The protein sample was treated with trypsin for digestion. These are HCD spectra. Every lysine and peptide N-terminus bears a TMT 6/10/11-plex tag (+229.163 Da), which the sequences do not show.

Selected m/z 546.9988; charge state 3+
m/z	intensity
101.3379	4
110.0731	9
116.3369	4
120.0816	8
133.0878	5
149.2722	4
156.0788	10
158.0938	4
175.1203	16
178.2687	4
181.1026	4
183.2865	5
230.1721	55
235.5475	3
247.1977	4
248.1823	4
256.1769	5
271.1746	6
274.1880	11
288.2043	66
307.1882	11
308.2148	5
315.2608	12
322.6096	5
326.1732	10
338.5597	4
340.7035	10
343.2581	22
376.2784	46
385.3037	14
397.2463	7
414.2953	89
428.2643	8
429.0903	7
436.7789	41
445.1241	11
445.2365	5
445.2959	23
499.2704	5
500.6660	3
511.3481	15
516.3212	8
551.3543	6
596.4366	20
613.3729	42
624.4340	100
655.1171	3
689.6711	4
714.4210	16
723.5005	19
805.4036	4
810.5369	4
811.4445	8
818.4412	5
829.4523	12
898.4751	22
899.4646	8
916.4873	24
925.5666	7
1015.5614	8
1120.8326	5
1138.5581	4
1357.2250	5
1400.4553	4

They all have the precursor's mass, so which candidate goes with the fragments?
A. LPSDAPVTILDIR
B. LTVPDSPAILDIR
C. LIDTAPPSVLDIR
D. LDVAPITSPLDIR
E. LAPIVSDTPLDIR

Answer: E
Count of matched b and y ions: 4 for A, 4 for B, 4 for C, 6 for D and 16 for E.

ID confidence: confident
Matched peaks:
158.09  y1-NH3
175.12  y1
230.17  cleaved tag
271.17  y2-NH3
288.20  y2
307.19  y5 2+
315.26  a1
326.17  int PLD
343.26  b1
397.25  int PIVS
414.30  b2
499.27  y9-H2O 2+
511.35  b3
516.32  y4
596.44  a4
613.37  y5
624.43  b4
714.42  y6
723.50  b5
810.54  b6
811.44  y7-H2O
829.45  y7
898.48  y8-H2O
899.46  y8-NH3
916.49  y8
925.57  b7
1015.56  y9